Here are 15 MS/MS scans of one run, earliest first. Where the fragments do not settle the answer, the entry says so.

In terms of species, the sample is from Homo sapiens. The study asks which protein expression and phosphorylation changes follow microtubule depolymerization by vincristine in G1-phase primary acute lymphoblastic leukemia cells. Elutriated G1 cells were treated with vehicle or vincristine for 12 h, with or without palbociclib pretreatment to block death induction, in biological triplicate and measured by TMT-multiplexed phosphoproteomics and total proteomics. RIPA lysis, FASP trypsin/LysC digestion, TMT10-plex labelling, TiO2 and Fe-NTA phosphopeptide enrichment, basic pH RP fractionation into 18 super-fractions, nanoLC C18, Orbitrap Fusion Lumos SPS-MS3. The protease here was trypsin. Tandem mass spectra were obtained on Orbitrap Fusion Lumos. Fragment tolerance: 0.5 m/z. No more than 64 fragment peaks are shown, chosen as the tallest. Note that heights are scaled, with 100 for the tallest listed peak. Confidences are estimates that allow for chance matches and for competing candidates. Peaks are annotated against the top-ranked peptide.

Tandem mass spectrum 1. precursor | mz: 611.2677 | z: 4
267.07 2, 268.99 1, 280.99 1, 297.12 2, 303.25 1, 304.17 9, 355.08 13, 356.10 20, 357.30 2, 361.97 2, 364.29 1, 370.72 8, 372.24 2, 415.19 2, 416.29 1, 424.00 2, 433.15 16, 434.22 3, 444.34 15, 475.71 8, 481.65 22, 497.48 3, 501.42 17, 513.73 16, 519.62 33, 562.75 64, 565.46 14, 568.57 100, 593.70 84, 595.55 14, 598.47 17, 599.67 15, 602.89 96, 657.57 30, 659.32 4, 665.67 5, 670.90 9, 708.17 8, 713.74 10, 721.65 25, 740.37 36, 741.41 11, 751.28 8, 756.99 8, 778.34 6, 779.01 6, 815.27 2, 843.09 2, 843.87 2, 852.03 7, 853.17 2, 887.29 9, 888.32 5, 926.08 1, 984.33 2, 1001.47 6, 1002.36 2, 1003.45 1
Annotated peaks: 304.17 = y2 +ER, 433.15 = y3 +E, 740.37 = y5 +FC[Carbamidomethyl], 370.72 = y5++, 887.29 = y6 +M[Oxidation], 444.34 = y6++, 1001.47 = y7 +N, 565.46 = y8++ +Q, 657.57 = b9++, 721.65 = b10++ +Q, 778.34 = b11++ +N, 519.62 = b11+++, 852.03 = b12++ +M[Oxidation], 568.57 = b12+++, 670.90 = b14+++ +FC[Carbamidomethyl], 713.74 = b15+++ +E, 415.19 = y3-H2O, 843.09 = b12-H2O++, 434.22 = y3 iso1, 741.41 = y5 iso1, 888.32 = y6 iso1, 1002.36 = y7 iso1
Call: [TMT6plex]-RRNSTSS[Phospho]TNQNM[Oxidation]FC[Carbamidomethyl]EER (low, 45%); alternatively [TMT6plex]-RRNSTS[Phospho]STNQNM[Oxidation]FC[Carbamidomethyl]EER (very low, 30%); alternatively [TMT6plex]-RRNSTSST[Phospho]NQNM[Oxidation]FC[Carbamidomethyl]EER (very low, 15%); alternatively [TMT6plex]-RRNST[Phospho]SSTNQNM[Oxidation]FC[Carbamidomethyl]EER (very low, 5%)
Taxon: Homo sapiens

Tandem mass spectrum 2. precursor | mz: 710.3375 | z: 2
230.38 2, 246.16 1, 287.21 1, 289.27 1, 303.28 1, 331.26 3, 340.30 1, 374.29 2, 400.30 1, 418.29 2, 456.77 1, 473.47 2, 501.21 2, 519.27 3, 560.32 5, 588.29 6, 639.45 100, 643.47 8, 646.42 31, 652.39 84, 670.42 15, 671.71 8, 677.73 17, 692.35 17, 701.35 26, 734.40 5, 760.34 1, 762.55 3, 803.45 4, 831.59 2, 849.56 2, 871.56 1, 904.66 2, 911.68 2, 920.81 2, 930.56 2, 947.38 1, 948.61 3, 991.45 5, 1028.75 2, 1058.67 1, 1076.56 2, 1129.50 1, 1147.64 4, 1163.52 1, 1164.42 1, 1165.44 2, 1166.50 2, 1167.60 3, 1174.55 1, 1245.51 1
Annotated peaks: 246.16 = y2 +AR, 374.29 = y3 +Q, 473.47 = y4 +V, 560.32 = y5 +S, 734.40 = y7 +SS, 331.26 = b1 +[TMT6plex]-T, 418.29 = b2 +S, 519.27 = b3 +T, 947.38 = b7, 1174.55 = b9 +VQ, 803.45 = y8-H3PO4, 904.66 = y9-H3PO4, 991.45 = y10-H3PO4, 588.29 = b4-H3PO4, 762.55 = b6-H3PO4, 948.61 = b8-H3PO4, 1076.56 = b9-H3PO4, 1147.64 = b10-H3PO4, 701.35 = p-H2O++
Call: [TMT6plex]-TSTS[Phospho]SSSVQAR (fairly high, 90%)
Precursor error: -0.1 ppm | Share of listed intensity explained: 21% | Taxon: Homo sapiens | Residues the ladder does not order: A10-R11

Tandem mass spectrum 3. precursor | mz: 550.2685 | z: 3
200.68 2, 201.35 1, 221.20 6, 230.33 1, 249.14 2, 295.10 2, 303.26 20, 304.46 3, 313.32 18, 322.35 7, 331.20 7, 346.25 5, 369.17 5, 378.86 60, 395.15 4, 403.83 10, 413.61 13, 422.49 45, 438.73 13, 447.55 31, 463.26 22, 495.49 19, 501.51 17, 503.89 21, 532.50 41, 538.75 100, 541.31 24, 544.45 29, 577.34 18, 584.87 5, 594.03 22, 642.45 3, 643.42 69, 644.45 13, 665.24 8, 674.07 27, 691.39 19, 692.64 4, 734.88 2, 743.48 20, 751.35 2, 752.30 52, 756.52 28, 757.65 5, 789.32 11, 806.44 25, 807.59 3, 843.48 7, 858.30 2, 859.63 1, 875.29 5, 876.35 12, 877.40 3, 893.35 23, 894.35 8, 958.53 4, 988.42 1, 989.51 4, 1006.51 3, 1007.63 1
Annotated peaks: 303.26 = y2 +RQ, 463.26 = y3 +C[Carbamidomethyl], 577.34 = y4 +N, 691.39 = y5 +N, 346.25 = y5++, 806.44 = y6 +D, 403.83 = y6++, 893.35 = y7 +S, 447.55 = y7++, 1006.51 = y8 +L, 503.89 = y8++, 331.20 = b1 +[TMT6plex]-T, 643.42 = b4 +PSQ, 756.52 = b5 +L, 378.86 = b5++, 843.48 = b6 +S, 422.49 = b6++, 958.53 = b7 +D, 594.03 = b9++ +NN, 674.07 = b10++ +C[Carbamidomethyl], 752.30 = b11++ +R, 789.32 = y6-NH3, 876.35 = y7-NH3, 989.51 = y8-NH3, 584.87 = b9-H2O++, 544.45 = p-H2O+++, 644.45 = b4 iso1, 757.65 = b5 iso1, 807.59 = y6 iso1, 877.40 = y7-NH3 iso1, 894.35 = y7 iso1, 1007.63 = y8 iso1
Call: [TMT6plex]-TPSQLSDNNC[Carbamidomethyl]RQ (high, 99%)
Precursor error: -0.1 ppm | Share of listed intensity explained: 65% | Taxon: Homo sapiens | Residues the ladder does not order: P2-Q4

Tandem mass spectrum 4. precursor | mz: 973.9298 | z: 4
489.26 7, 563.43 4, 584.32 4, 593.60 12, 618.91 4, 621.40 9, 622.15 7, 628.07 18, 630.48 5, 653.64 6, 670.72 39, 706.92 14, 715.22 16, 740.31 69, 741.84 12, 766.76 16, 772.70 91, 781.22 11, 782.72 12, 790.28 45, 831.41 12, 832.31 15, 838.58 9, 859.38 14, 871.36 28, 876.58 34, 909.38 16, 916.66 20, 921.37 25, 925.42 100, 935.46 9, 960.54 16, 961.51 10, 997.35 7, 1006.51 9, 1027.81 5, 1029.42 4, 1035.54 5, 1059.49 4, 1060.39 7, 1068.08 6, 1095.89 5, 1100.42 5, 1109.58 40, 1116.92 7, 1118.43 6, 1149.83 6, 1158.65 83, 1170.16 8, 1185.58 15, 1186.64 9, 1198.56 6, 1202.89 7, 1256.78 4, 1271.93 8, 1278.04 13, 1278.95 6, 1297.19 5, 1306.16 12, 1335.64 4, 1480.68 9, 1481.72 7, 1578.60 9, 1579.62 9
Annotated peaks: 489.26 = y4, 715.22 = y6 +PE, 859.38 = y8 +SG, 960.54 = y9 +T, 1185.58 = y11 +PQ, 593.60 = y11++, 1578.60 = y14 +PES[Phospho], 1278.04 = y23++, 563.43 = b7++, 670.72 = b9++ +VD, 628.07 = y12-H3PO4++, 1480.68 = y14-H3PO4, 621.40 = b9-H3PO4++, 782.72 = b12-H3PO4++, 706.92 = b17-H3PO4+++, 772.70 = b18+++ or y7, 831.41 = b12++ or b13-H3PO4++, 961.51 = y9 iso1, 1186.64 = y11 iso1, 1579.62 = y14 iso1
Call: [TMT6plex]-ARRSS[Phospho]EEVDGQHPAQEEVPES[Phospho]PQTSGPEAENR (low, 50%); alternatively [TMT6plex]-ARRS[Phospho]SEEVDGQHPAQEEVPES[Phospho]PQTSGPEAENR (low, 45%)
Taxon: Homo sapiens

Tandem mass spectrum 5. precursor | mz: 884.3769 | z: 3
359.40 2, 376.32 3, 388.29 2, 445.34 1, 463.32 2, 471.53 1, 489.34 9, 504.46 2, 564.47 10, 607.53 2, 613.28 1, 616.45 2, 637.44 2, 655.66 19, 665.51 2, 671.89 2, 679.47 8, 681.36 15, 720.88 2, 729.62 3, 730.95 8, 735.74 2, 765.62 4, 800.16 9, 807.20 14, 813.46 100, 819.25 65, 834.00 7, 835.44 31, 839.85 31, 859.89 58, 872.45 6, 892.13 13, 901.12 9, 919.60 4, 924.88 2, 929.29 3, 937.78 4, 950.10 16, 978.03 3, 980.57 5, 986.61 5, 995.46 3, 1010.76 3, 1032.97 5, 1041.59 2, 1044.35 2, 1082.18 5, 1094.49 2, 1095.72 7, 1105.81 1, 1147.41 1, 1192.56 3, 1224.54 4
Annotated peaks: 376.32 = y1 +K[TMT6plex], 463.32 = y2 +S, 564.47 = y3 +T, 679.47 = y4 +D, 980.57 = y7 +EGD, 1095.72 = y8 +D, 1224.54 = y9 +E, 681.36 = y10++ +H, 730.95 = y11++ +V, 950.10 = y15++, 1082.18 = y17++ +PS[Phospho], 388.29 = b2 +[TMT6plex]-SA, 489.34 = b3 +T, 765.62 = y12-H2O++, 1032.97 = y17-H3PO4++, 919.60 = b7-H3PO4, 1192.56 = b10-H3PO4, 892.13 = b14-H2O++, 978.03 = b16-H2O++, 995.46 = b17-H3PO4++, 901.12 = b14++ or y15-H3PO4++
Call: [TMT6plex]-SATPS[Phospho]PS[Phospho]SSVHEDEGDDTSK[TMT6plex] (low, 45%); alternatively [TMT6plex]-SATPS[Phospho]PSSS[Phospho]VHEDEGDDTSK[TMT6plex] (very low, 25%); alternatively [TMT6plex]-SATPS[Phospho]PSS[Phospho]SVHEDEGDDTSK[TMT6plex] (very low, 15%); alternatively [TMT6plex]-SATPSPSS[Phospho]S[Phospho]VHEDEGDDTSK[TMT6plex] (very low, 5%)
Taxon: Homo sapiens

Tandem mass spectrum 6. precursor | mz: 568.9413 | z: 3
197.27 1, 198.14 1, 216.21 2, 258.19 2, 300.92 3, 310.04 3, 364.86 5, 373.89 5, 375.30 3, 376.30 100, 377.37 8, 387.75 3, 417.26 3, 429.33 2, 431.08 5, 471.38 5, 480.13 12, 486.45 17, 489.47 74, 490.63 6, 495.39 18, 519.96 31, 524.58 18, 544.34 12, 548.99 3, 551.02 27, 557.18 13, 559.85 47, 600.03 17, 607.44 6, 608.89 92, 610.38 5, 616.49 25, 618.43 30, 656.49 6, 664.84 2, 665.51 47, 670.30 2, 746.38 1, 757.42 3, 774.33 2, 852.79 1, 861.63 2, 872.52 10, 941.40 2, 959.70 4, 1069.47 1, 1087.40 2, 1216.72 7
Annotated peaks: 376.30 = y1 +K[TMT6plex], 489.47 = y2 +I, 618.43 = y3 +E, 310.04 = y3++, 373.89 = y4++ +Q, 417.26 = y5++ +S, 670.30 = b4, 757.42 = b5 +S, 872.52 = b6 +D, 480.13 = b7++ +S, 1087.40 = b8 +Q, 544.34 = b8++, 1216.72 = b9 +E, 608.89 = b9++, 665.51 = b10++ +I, 774.33 = b6-H3PO4, 387.75 = b6-H3PO4++, 861.63 = b7-H3PO4, 495.39 = b8-H3PO4++, 559.85 = b9-H3PO4++, 600.03 = b9-H2O++, 616.49 = b10-H3PO4++, 656.49 = b10-H2O++, 377.37 = y1 iso1, 490.63 = y2 iso1
Call: [TMT6plex]-SDS[Phospho]ASDSQEIK[TMT6plex] (low, 60%); alternatively [TMT6plex]-S[Phospho]DSASDSQEIK[TMT6plex] (very low, 30%); alternatively [TMT6plex]-SDSAS[Phospho]DSQEIK[TMT6plex] (very low, 10%)
Taxon: Homo sapiens

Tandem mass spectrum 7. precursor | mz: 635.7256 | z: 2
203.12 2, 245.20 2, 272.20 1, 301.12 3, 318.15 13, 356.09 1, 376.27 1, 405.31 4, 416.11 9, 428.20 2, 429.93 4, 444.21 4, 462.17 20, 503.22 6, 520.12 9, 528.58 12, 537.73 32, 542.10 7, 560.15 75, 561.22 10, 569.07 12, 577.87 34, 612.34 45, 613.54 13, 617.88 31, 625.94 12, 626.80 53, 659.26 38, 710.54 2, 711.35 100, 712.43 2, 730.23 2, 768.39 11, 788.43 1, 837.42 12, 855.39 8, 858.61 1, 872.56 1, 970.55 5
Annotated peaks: 301.12 = y2 +S[Phospho]D, 416.11 = y3 +D, 503.22 = y4 +S, 560.15 = y5 +G, 659.26 = y6 +V, 730.23 = y7 +A, 612.34 = b4, 711.35 = b5 +V, 768.39 = b6 +G, 855.39 = b7 +S, 970.55 = b8 +D, 203.12 = y2-H3PO4, 318.15 = y3-H3PO4, 405.31 = y4-H3PO4, 462.17 = y5-H3PO4, 542.10 = y5-H2O, 837.42 = b7-H2O, 872.56 = b8-H3PO4, 626.80 = p-H2O++, 712.43 = b5 iso1
Call: [TMT6plex]-GS[Phospho]SAVGSDS[Phospho]D (low, 60%); alternatively [TMT6plex]-GSS[Phospho]AVGSDS[Phospho]D (very low, 35%)
Taxon: Homo sapiens

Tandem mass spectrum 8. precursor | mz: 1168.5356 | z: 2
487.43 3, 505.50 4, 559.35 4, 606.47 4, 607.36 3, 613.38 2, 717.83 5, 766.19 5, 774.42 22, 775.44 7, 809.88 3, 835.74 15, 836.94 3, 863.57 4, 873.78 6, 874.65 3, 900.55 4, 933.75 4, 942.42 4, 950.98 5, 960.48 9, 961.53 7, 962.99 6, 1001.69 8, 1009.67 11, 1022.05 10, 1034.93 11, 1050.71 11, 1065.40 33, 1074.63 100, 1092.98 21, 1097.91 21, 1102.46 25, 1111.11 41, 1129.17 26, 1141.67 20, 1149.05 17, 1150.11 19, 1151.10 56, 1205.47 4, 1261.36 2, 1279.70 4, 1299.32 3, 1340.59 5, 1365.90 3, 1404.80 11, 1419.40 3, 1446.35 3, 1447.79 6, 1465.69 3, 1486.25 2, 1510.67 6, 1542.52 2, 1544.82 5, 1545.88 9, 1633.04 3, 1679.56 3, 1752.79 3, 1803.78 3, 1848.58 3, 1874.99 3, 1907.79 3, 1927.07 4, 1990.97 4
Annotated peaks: 559.35 = y5, 774.42 = y8 +GGT, 960.48 = y10 +SV, 505.50 = b3 +[TMT6plex]-TSS, 606.47 = b4 +T, 766.19 = b5 +C[Carbamidomethyl], 942.42 = y10-H2O, 1465.69 = y14-H2O, 1907.79 = y19-H3PO4, 487.43 = b3-H2O, 1544.82 = b12-H2O, 775.44 = y8 iso1
Call: [TMT6plex]-TSSTC[Carbamidomethyl]SNES[Phospho]LSVGGTSVTPR (low, 45%); alternatively [TMT6plex]-TSSTC[Carbamidomethyl]S[Phospho]NESLSVGGTSVTPR (very low, 35%); alternatively [TMT6plex]-TSSTC[Carbamidomethyl]SNESLS[Phospho]VGGTSVTPR (very low, 5%)
Taxon: Homo sapiens

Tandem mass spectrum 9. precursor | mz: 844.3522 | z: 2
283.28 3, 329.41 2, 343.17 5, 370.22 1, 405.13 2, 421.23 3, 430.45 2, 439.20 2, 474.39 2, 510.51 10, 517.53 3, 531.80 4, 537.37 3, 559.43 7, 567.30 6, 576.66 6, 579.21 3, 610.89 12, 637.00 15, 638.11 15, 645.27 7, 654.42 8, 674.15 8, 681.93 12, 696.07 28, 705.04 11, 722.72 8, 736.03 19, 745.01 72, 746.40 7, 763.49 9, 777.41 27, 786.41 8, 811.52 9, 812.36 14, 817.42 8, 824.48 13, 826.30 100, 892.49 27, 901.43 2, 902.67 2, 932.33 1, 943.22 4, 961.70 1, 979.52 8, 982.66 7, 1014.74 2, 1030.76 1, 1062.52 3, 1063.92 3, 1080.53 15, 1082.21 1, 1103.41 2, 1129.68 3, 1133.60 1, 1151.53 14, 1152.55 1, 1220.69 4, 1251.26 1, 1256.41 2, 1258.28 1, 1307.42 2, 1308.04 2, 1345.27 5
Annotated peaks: 283.28 = y2 +TY, 370.22 = y3 +S, 537.37 = y4 +S[Phospho], 943.22 = y8, 1345.27 = y12, 343.17 = b1 +[TMT6plex]-I, 430.45 = b2 +S, 559.43 = b3 +E, 674.15 = b4 +D, 745.01 = b5 +A, 892.49 = b6 +M[Oxidation], 979.52 = b7 +S, 1080.53 = b8 +T, 1151.53 = b9 +A, 439.20 = y4-H3PO4, 1062.52 = b8-H2O, 1220.69 = b10-H3PO4, 1307.42 = b11-H3PO4, 1152.55 = b9 iso1
Call: [TMT6plex]-ISEDAM[Oxidation]STAS[Phospho]STY (medium, 65%); alternatively [TMT6plex]-ISEDAM[Oxidation]STASS[Phospho]TY (very low, 30%)
Taxon: Homo sapiens

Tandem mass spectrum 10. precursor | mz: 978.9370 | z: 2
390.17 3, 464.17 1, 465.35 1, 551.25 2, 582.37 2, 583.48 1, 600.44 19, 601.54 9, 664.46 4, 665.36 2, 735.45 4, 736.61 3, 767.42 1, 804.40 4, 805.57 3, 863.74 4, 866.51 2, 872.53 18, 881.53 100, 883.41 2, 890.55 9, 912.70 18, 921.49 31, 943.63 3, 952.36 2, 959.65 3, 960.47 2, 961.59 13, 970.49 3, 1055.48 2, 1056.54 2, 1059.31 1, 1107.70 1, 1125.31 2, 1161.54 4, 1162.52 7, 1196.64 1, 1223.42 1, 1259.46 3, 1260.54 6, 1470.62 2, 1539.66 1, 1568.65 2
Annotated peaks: 390.17 = y3 +SQR, 600.44 = y5 +PI, 767.42 = y6 +S[Phospho], 881.53 = y7 +N, 551.25 = b3 +[TMT6plex]-SFS, 664.46 = b4 +L, 735.45 = b5 +A, 582.37 = y5-H2O, 804.40 = b6-H3PO4, 1259.46 = b10-H3PO4, 961.59 = a7, 1162.52 = a9, 601.54 = y5 iso1
Call: [TMT6plex]-SFSLAS[Phospho]SSNS[Phospho]PISQR (medium, 75%); alternatively [TMT6plex]-SFSLASS[Phospho]SNS[Phospho]PISQR (very low, 10%); alternatively [TMT6plex]-SFSLASSS[Phospho]NS[Phospho]PISQR (very low, 5%)
Taxon: Homo sapiens

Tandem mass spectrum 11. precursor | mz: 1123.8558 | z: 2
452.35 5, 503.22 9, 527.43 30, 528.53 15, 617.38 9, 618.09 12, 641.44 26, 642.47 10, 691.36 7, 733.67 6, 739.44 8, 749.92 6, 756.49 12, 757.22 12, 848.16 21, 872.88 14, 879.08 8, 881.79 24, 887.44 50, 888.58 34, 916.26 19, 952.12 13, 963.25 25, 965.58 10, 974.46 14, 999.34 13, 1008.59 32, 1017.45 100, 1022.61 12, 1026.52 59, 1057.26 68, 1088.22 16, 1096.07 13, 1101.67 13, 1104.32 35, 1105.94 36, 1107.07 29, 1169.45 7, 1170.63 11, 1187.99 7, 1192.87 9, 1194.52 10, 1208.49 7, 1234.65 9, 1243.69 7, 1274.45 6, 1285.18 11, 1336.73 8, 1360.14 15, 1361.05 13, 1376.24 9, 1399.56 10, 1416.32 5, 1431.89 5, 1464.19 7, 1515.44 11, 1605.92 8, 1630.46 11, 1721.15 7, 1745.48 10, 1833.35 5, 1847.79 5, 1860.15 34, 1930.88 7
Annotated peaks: 503.22 = y4, 618.09 = y5 +D, 848.16 = y7 +DD, 963.25 = y8 +D, 1360.14 = y11 +S[Phospho]DD, 1833.35 = y15, 527.43 = b3 +[TMT6plex]-SPL, 641.44 = b4 +N, 756.49 = b5 +D, 887.44 = b6 +M, 1169.45 = b8 +S[Phospho]D, 1399.56 = b10 +DD, 739.44 = b5-NH3, 1026.52 = a7, 642.47 = b4 iso1, 888.58 = b6 iso1, 1361.05 = y11 iso1
Call: [TMT6plex]-SPLNDMS[Phospho]DDDDDDDSS[Phospho]D (low, 50%); alternatively [TMT6plex]-SPLNDMS[Phospho]DDDDDDDS[Phospho]SD (low, 45%)
Taxon: Homo sapiens

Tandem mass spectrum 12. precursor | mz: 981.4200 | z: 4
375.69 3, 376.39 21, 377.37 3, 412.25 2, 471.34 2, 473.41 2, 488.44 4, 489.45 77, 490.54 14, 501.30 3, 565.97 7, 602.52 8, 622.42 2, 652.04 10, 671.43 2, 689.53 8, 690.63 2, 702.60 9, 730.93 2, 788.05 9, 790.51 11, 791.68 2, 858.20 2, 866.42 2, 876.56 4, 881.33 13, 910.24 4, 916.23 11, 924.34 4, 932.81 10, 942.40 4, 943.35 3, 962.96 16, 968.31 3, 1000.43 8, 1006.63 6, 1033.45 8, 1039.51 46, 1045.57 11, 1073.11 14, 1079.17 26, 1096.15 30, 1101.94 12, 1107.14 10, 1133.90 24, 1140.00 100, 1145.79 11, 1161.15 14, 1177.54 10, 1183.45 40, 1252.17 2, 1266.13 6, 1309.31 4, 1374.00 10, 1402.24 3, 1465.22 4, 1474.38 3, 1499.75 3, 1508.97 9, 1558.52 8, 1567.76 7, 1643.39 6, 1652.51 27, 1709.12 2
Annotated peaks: 376.39 = y1 +K[TMT6plex], 489.45 = y2 +L, 602.52 = y3 +I, 689.53 = y4 +S, 790.51 = y5 +T, 1177.54 = y10, 1000.43 = y16++, 473.41 = b2 +[TMT6plex]-QD, 501.30 = b6++, 565.97 = b7++ +E, 652.04 = b9++ +GD, 702.60 = b10++ +T, 730.93 = b11++ +G, 788.05 = b12++ +N, 881.33 = b13++ +W, 1309.31 = b19++, 1402.24 = b21++ +EG, 1474.38 = b23++ +GS, 471.34 = y2-H2O, 1073.11 = y17-H2O++, 1465.22 = b23-H2O++, 1045.57 = y8-H2O or b15++, 1508.97 = b24-H2O++ or b24-NH3++, 1558.52 = b25-H2O++ or b25-NH3++, 1652.51 = b27-H2O++ or b27-NH3++, 377.37 = y1 iso1, 490.54 = y2 iso1, 690.63 = y4 iso1, 791.68 = y5 iso1
Call: [TMT6plex]-QDRENEEGDTGNWYS[Phospho]S[Phospho]DEDEGGSSVTSILK[TMT6plex] (very low, 25%); alternatively [TMT6plex]-QDRENEEGDTGNWYSSDEDEGGS[Phospho]S[Phospho]VTSILK[TMT6plex] (very low, 25%); alternatively [TMT6plex]-QDRENEEGDTGNWYSS[Phospho]DEDEGGS[Phospho]SVTSILK[TMT6plex] (very low, 10%); alternatively [TMT6plex]-QDRENEEGDTGNWYSS[Phospho]DEDEGGSS[Phospho]VTSILK[TMT6plex] (very low, 10%)

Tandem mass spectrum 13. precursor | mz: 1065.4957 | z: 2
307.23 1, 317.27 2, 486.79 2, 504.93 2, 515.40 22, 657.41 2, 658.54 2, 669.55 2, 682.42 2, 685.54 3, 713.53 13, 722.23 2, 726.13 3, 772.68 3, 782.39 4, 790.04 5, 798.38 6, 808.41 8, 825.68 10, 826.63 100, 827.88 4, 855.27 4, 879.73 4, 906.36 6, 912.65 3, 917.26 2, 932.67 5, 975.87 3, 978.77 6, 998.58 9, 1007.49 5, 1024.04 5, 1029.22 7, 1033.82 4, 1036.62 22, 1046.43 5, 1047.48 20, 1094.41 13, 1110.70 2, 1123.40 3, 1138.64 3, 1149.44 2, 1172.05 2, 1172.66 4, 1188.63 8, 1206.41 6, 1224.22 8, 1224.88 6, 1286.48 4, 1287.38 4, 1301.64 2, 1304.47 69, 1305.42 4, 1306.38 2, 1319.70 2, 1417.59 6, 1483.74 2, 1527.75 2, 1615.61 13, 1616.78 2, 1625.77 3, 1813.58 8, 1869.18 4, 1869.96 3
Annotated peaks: 906.36 = y7, 1007.49 = y8 +T, 1094.41 = y9 +S, 1304.47 = y11 +PL, 1417.59 = y12 +L, 1615.61 = y14 +PT, 317.27 = b1 +[TMT6plex]-S, 515.40 = b3 +PT, 713.53 = b5 +PT, 826.63 = b6 +L, 1036.62 = b8 +PL, 1224.88 = b10 +ST, 1625.77 = b13 +S[Phospho]SF, 1206.41 = y11-H3PO4, 1286.48 = y11-H2O, 1319.70 = y12-H3PO4, 1527.75 = b13-H3PO4, 685.54 = a5, 798.38 = a6, 1287.38 = y11-H2O iso1, 1305.42 = y11 iso1, 1616.78 = y14 iso1
Call: [TMT6plex]-SPTPTLPLSTS[Phospho]SFDEQN (medium, 70%); alternatively [TMT6plex]-SPTPTLPLSTSS[Phospho]FDEQN (very low, 30%)
Taxon: Homo sapiens

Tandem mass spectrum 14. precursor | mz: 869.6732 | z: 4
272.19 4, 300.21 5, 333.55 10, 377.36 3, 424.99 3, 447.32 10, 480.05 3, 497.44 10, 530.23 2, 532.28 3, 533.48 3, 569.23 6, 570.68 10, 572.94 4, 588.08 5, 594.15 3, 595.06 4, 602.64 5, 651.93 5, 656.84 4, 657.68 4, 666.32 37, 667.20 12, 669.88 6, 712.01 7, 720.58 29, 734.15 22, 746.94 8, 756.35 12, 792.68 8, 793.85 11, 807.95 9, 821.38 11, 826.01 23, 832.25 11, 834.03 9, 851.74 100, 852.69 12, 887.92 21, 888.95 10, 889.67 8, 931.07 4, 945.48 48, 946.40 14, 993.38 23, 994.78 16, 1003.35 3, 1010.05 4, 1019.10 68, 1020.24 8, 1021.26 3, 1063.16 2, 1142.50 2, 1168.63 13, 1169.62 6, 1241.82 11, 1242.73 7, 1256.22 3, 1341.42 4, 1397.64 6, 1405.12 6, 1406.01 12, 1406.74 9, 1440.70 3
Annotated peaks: 272.19 = y2 +PR, 569.23 = y5 +PSL, 666.32 = y6 +P, 333.55 = y6++, 993.38 = y9 +PTE, 497.44 = y9++, 570.68 = y10++ +F, 720.58 = y13++ +PSD, 793.85 = y14++ +F, 945.48 = b12++, 1019.10 = b13++ +F, 1168.63 = b16++ +PSD, 1341.42 = b19++ +FPT, 1406.01 = b20++ +E, 1010.05 = b13-H2O++, 1241.82 = b18-H3PO4++, 1405.12 = b21-H3PO4++, 667.20 = y6 iso1
Call: [TMT6plex]-K[TMT6plex]TSFDQDS[Phospho]DVDIFPSDFPTEPPSLPR (medium, 65%); alternatively [TMT6plex]-K[TMT6plex]TS[Phospho]FDQDSDVDIFPSDFPTEPPSLPR (very low, 20%); alternatively [TMT6plex]-K[TMT6plex]T[Phospho]SFDQDSDVDIFPSDFPTEPPSLPR (very low, 5%)
Taxon: Homo sapiens

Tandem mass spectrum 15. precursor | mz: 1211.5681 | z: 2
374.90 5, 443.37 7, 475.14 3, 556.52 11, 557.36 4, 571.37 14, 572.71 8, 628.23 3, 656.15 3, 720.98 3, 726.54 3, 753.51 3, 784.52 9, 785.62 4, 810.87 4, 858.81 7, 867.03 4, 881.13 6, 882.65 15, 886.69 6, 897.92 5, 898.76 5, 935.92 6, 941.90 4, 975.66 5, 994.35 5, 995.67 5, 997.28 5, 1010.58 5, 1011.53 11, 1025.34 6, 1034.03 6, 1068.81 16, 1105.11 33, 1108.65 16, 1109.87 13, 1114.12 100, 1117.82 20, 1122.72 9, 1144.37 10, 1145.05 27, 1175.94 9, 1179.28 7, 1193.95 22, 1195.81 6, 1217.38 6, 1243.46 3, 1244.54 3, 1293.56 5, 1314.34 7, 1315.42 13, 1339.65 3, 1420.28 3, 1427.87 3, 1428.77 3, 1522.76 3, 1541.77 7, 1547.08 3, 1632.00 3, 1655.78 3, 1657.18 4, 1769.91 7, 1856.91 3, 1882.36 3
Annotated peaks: 571.37 = y5, 1243.46 = y12, 753.51 = b5, 882.65 = b6 +E, 995.67 = b7 +L, 1108.65 = b8 +I, 1293.56 = b11 +AGG, 1522.76 = y15-H2O, 443.37 = b3-H3PO4, 784.52 = b6-H3PO4, 1010.58 = b8-H3PO4, 1195.81 = b11-H3PO4, 1339.65 = b13-H3PO4, 556.52 = b4-H3PO4 or y10-H2O++, 785.62 = b6-H3PO4 iso1
Call: [TMT6plex]-SGS[Phospho]IVELIAGGGSSC[Carbamidomethyl]S[Phospho]PVLSR (low, 50%); alternatively [TMT6plex]-S[Phospho]GSIVELIAGGGSSC[Carbamidomethyl]S[Phospho]PVLSR (very low, 30%); alternatively [TMT6plex]-SGS[Phospho]IVELIAGGGSS[Phospho]C[Carbamidomethyl]SPVLSR (very low, 5%)
Taxon: Homo sapiens